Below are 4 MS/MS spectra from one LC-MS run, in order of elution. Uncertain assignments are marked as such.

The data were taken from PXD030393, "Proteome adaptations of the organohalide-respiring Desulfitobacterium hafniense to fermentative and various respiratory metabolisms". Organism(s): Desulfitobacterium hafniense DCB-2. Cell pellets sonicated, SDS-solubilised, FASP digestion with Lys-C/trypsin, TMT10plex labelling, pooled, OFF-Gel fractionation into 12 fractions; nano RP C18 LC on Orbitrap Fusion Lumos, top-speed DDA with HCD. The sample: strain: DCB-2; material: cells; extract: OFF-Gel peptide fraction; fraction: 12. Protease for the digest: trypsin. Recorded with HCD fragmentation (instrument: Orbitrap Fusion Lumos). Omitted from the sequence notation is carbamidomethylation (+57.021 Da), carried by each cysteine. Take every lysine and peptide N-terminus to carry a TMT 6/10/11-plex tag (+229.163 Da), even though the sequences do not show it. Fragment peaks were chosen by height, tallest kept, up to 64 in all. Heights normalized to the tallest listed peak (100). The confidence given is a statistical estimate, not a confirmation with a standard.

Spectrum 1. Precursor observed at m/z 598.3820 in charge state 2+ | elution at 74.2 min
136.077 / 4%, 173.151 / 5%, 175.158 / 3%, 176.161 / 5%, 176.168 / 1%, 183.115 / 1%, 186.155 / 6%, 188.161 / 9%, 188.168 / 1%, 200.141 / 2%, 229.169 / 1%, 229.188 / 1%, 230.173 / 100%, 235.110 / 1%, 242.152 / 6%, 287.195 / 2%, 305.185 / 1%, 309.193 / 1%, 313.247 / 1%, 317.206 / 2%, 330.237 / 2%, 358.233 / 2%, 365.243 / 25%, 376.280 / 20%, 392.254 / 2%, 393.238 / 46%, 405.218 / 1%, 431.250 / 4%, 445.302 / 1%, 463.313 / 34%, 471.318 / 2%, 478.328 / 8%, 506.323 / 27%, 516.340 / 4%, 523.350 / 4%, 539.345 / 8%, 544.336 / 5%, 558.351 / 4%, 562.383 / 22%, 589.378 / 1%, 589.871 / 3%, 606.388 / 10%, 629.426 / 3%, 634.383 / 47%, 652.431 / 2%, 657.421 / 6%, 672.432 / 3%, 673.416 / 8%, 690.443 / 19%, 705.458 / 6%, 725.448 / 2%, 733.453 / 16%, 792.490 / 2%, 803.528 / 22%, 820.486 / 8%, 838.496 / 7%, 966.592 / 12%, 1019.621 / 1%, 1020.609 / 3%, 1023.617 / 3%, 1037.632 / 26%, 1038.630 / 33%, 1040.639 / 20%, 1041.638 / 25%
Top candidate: GALSVYK (0.80)
Precursor neutral mass: 1194.749 Da
Fragment ions: 376.28 y1, 539.35 y2, 725.45 y4, 287.20 b1, 358.23 b2, 471.32 b3, 558.35 b4, 657.42 b5, 820.49 b6, 330.24 a2, 629.43 a5, 792.49 a6, 589.38 precursor-H2O++, 589.87 precursor-NH3++, 136.08 Imm-Y, 230.17 cleaved tag

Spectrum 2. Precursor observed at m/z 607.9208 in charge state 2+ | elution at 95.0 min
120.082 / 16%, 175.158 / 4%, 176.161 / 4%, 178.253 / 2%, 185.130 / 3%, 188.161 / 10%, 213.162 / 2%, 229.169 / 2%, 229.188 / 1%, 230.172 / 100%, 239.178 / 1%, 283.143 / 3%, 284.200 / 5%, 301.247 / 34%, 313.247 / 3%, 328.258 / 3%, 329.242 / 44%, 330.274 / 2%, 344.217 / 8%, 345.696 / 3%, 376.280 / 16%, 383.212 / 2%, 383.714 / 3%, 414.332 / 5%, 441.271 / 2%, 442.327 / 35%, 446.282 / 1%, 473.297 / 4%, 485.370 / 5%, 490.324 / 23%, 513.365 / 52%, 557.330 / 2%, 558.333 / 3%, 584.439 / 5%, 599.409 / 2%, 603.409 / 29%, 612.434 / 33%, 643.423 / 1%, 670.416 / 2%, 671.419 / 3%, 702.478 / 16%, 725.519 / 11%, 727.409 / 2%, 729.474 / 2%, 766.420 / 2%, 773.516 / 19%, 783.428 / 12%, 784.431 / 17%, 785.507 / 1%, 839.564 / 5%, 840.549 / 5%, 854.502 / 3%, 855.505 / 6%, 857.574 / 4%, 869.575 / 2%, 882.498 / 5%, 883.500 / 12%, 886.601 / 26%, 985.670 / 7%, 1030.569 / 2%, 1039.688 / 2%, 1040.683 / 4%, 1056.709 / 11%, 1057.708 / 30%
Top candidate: VLAVLNK (0.95)
Mods: only the fixed ones
Chemical formula: C51[13C]8H105N11[15N]2O13
Protein match: Uroporphyrinogen-III decarboxylase-like protein (Dhaf_2640, B8FW54)
Precursor neutral mass: 1213.827 Da
Fragment ions: 376.28 y1, 490.32 y2, 603.41 y3, 702.48 y4, 773.52 y5, 886.60 y6, 329.24 b1, 442.33 b2, 513.37 b3, 612.43 b4, 725.52 b5, 839.56 b6, 473.30 y2-NH3, 869.58 y6-NH3, 301.25 a1, 414.33 a2, 485.37 a3, 584.44 a4, 599.41 precursor-NH3++, 185.13 int(LA), 213.16 int(VL), 284.20 int(LAV), 230.17 cleaved tag

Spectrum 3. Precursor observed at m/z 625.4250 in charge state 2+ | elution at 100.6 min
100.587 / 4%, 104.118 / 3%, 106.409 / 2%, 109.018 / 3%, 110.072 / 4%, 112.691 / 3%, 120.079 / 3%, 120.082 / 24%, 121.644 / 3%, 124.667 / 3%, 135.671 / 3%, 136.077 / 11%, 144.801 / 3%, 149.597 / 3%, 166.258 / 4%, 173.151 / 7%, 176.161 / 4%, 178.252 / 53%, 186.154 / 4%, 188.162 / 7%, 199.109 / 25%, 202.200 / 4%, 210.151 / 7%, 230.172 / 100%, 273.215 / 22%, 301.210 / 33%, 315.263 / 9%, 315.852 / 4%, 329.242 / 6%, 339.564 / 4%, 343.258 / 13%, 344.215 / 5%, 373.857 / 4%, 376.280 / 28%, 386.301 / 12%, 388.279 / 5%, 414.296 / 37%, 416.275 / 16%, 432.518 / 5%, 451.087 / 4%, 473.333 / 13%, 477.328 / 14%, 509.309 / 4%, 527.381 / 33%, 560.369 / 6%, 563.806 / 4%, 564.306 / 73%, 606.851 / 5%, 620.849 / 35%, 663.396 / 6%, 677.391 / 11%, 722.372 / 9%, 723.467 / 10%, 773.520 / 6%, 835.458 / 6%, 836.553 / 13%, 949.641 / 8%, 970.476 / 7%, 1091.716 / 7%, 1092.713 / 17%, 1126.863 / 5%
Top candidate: AILVFTK (0.65)
Precursor neutral mass: 1248.835 Da
Fragment ions: 376.28 y1, 477.33 y2, 723.47 y4, 836.55 y5, 949.64 y6, 301.21 b1, 414.30 b2, 527.38 b3, 773.52 b5, 273.22 a1, 386.30 a2, 120.08 Imm-F, 230.17 cleaved tag

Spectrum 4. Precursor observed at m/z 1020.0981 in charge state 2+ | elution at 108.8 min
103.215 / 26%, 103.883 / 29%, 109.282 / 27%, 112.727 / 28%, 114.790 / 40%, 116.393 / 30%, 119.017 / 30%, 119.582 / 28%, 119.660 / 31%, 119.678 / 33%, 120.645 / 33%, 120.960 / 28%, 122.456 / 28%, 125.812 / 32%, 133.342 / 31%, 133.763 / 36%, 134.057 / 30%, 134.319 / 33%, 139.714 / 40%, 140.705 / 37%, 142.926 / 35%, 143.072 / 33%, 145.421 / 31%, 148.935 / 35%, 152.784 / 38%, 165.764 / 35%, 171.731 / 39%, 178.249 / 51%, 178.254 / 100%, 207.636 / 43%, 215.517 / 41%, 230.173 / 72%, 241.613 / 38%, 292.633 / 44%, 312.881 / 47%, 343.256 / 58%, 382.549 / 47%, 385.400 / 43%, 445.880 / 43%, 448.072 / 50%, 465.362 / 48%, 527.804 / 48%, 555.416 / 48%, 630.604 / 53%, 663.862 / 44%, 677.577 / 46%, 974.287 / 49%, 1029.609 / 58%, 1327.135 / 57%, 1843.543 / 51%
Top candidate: no confident match
Precursor neutral mass: 2038.182 Da